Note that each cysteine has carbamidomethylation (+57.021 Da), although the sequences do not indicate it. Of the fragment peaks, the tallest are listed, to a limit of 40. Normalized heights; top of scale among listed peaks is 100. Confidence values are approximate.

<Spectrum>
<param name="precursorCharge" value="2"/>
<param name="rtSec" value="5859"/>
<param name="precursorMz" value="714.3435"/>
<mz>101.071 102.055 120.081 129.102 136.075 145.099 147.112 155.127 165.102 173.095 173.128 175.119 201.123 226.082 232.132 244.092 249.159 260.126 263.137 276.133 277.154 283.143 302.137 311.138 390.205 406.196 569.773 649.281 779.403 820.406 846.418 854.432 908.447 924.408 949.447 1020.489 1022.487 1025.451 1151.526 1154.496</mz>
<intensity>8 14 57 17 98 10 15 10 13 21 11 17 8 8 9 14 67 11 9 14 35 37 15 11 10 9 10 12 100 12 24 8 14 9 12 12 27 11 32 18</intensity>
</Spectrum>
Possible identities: {"YLENEPSGYTVR": "secure"}
Calculated mass: 1426.6729 Da | Intensity explained: 58% | Backbone bonds with an ion: 6 of 11 | Order taken from the database: Y1-L2, P6-T10
Labelled peaks:
mz,ion
175.119,y1+
779.403,y7+
390.205,y7++
908.447,y8+
1022.487,y9+
1151.526,y10+
277.154,b2+
406.196,b3+
649.281,b5+
1154.496,b10+
249.159,a2+
173.128,int(TV-CO)
201.123,int(TV)
226.082,int(EN-H2O)
244.092,int(EN)
102.055,imm. E
136.075,imm. Y

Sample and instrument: In terms of species, the sample is from Homo sapiens. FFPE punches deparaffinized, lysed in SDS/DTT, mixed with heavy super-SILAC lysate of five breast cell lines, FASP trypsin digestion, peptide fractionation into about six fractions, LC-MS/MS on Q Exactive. Recorded for this sample: material: breast tumour tissue (FFPE) spiked with super-SILAC mix. Tandem mass spectra were obtained by HCD.